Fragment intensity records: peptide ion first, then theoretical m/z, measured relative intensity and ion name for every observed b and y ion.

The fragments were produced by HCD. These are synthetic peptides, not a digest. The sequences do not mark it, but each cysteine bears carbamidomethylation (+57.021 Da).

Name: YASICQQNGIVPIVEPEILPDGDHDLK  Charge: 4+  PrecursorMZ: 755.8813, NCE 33
147.113=9 (y1)
235.108=10 (b2)
260.197=13 (y2)
322.140=5 (b3)
375.224=2 (y3)
435.224=2 (b4)
448.709=22 (y8^2)
505.251=3 (y9^2)
512.283=16 (y4)
595.254=2 (b5)
674.841=12 (y12^2)
684.331=18 (y6)
723.313=5 (b6)
788.896=3 (y14^2)
799.358=10 (y7)
851.372=5 (b7)
893.965=18 (y16^2)
896.411=100 (y8)
1009.495=22 (y9)
1122.579=7 (y10)
1251.622=5 (y11)
1331.641=4 (b12)
1348.674=61 (y12)
1477.717=8 (y13)
1576.785=8 (y14)

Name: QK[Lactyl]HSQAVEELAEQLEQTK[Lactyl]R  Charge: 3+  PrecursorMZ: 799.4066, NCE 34
175.119=31 (y1)
329.182=3 (b2)
341.169=11 (b5^2)
367.196=2 (y5^2)
375.235=20 (y2)
376.688=21 (b6^2)
426.222=10 (b7^2)
466.241=8 (b3)
476.283=36 (y3)
490.743=25 (b8^2)
553.273=7 (b4)
555.265=62 (b9^2)
604.341=50 (y4)
611.807=14 (b10^2)
647.325=8 (b11^2)
681.331=10 (b5)
711.847=3 (b12^2)
733.384=100 (y5)
752.369=26 (b6)
846.468=71 (y6)
851.437=32 (b7)
974.527=48 (y7)
980.480=16 (b8)
1103.569=57 (y8)
1109.522=31 (b9)
1174.606=49 (y9)
1222.606=16 (b10)
1287.690=10 (y10)
1293.643=8 (b11)
1416.733=3 (y11)
1422.686=7 (b12)
1545.776=4 (y12)

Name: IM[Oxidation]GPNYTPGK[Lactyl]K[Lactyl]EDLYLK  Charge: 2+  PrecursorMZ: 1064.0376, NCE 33
147.113=18 (y1)
260.197=20 (y2)
261.127=19 (b2)
318.148=12 (b3)
423.260=16 (y3)
529.244=6 (b5)
536.344=15 (y4)
651.371=13 (y5)
667.864=4 (y10^2)
692.307=6 (b6)
718.388=2 (y11^2)
780.414=12 (y6)
793.355=6 (b7)
980.530=20 (y7)
1180.646=6 (y8)
1237.667=11 (y9)
1334.720=100 (y10)
1435.768=21 (y11)
1598.831=4 (y12)
1866.948=3 (y15)

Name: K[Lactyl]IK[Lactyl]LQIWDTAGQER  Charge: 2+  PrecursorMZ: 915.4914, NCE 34
175.119=100 (y1)
304.162=9 (y2)
314.207=18 (b2)
514.324=18 (b3)
661.326=13 (y6)
776.353=12 (y7)
962.433=21 (y8)
1075.517=13 (y9)
1203.575=14 (y10)
1316.659=35 (y11)
1516.775=15 (y12)

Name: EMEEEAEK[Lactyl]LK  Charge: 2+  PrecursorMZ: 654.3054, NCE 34
147.113=51 (y1)
260.197=29 (y2)
261.090=35 (b2)
390.133=8 (b3)
460.313=75 (y3)
589.356=46 (y4)
660.393=100 (y5)
789.435=98 (y6)
918.478=81 (y7)
1047.520=94 (y8)
1178.561=12 (y9)

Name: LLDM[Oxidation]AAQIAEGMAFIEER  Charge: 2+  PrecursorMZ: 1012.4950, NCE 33
175.119=60 (y1)
227.175=9 (b2)
304.162=29 (y2)
342.202=22 (b3)
433.204=14 (y3)
489.238=8 (b4)
546.288=11 (y4)
560.275=4 (b5)
631.312=4 (b6)
693.357=11 (y5)
759.371=7 (b7)
764.394=12 (y6)
872.455=4 (b8)
895.434=7 (y7)
952.456=45 (y8)
1081.498=32 (y9)
1152.535=100 (y10)
1265.620=54 (y11)
1331.633=4 (b13)
1393.678=39 (y12)
1464.715=36 (y13)
1535.752=12 (y14)

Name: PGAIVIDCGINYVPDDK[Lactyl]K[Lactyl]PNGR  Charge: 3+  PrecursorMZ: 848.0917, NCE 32
155.081=4 (b2)
175.119=7 (y1)
226.119=7 (b3)
232.140=3 (y2)
322.180=1 (y5^2)
339.203=18 (b4)
346.183=3 (y3)
422.238=2 (y6^2)
438.271=21 (b5)
443.236=41 (y4)
551.355=24 (b6)
585.791=42 (y9^2)
635.325=5 (y10^2)
643.352=11 (y5)
666.382=10 (b7)
716.857=1 (y11^2)
843.468=10 (y6)
883.434=3 (b9)
958.495=13 (y7)
1073.522=7 (y8)
1099.046=1 (b19^2)
1156.067=2 (b20^2)
1170.575=100 (y9)
1269.643=3 (y10)
1432.707=1 (y11)

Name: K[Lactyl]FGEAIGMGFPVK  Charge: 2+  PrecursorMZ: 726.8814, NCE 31
147.113=24 (y1)
246.181=4 (y2)
343.234=100 (y3)
348.192=47 (b2)
368.197=1 (y7^2)
388.203=3 (b7^2)
405.213=37 (b3)
482.234=3 (b9^2)
490.302=21 (y4)
534.256=19 (b4)
547.324=24 (y5)
605.293=8 (b5)
678.364=11 (y6)
718.377=9 (b6)
735.386=65 (y7)
775.398=2 (b7)
848.470=21 (y8)
906.439=2 (b8)
919.507=33 (y9)
963.460=2 (b9)
1048.550=4 (y10)
1105.571=96 (y11)
1110.529=1 (b10)
1252.639=26 (y12)

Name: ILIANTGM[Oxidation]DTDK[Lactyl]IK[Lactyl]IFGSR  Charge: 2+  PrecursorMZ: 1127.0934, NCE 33
175.119=28 (y1)
227.175=100 (b2)
262.151=10 (y2)
319.172=57 (y3)
340.259=26 (b3)
411.297=10 (b4)
466.241=96 (y4)
579.325=54 (y5)
779.441=87 (y6)
892.525=29 (y7)
945.471=9 (b9)
1092.641=32 (y8)
1207.668=21 (y9)
1308.716=22 (y10)
1423.743=37 (y11)
1627.800=27 (y13)
1728.847=10 (y14)
1842.890=7 (y15)